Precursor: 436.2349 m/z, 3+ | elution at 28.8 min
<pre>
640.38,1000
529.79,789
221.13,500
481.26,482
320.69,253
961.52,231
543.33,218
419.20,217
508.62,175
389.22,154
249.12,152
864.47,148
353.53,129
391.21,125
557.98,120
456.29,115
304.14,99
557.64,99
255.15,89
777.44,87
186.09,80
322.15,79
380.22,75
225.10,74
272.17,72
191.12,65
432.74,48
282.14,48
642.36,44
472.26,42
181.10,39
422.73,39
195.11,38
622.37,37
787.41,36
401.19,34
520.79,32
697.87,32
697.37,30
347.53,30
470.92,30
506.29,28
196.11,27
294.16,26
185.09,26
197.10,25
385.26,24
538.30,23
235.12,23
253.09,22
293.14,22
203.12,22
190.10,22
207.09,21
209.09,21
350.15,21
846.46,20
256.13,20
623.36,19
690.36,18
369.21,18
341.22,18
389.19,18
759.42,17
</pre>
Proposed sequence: FTPPSHPSALPR - firm
Chemical formula: C60H91N17O16; Theoretical neutral mass: 1305.6830 Da; Precursor mass error: -0.1 ppm; Backbone bonds with an ion: 9 of 11; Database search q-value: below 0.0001; Protein match: Uncharacterized protein (CTHT_0002860, G0RZG3); Taxon: Chaetomium thermophilum; Precursor neutral mass: 1305.683 Da; Order not shown by the fragments: F1-T2, P11-R12
Fragment matches: y2 at 272.17 | y3 at 385.26 | y4 at 456.29 | y5 at 543.33 | y6 at 640.38 | y6^2 at 320.69 | y7 at 777.44 | y7^2 at 389.22 | y8 at 864.47 | y8^2 at 432.74 | y9 at 961.52 | y9^2 at 481.26 | y10^2 at 529.79 | y10^3 at 353.53 | b2 at 249.12 | y2-NH3 at 255.15 | y6-H2O at 622.37 | y6-NH3 at 623.36 | y7-H2O^2 at 380.22 | y8-H2O at 846.46 | y9-H2O^2 at 472.26 | y10-H2O^2 at 520.79 | a2 at 221.13 | PS internal at 185.09 | PP internal at 195.11 | SH-CO internal at 197.10 | SH-H2O internal at 207.09 | SH internal at 225.10 | HP internal at 235.12 | PSA internal at 256.13 | PPS internal at 282.14 | PSH-H2O internal at 304.14 | PSH internal at 322.15 | PSAL internal at 369.21 | PPSH internal at 419.20

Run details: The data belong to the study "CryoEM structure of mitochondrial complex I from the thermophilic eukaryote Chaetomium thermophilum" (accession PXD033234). Sample species: Thermochaetoides thermophila. Sample details: material: purified mitochondrial complex I. For digestion, trypsin was used. Spectra were recorded on Orbitrap Fusion Lumos using HCD fragmentation.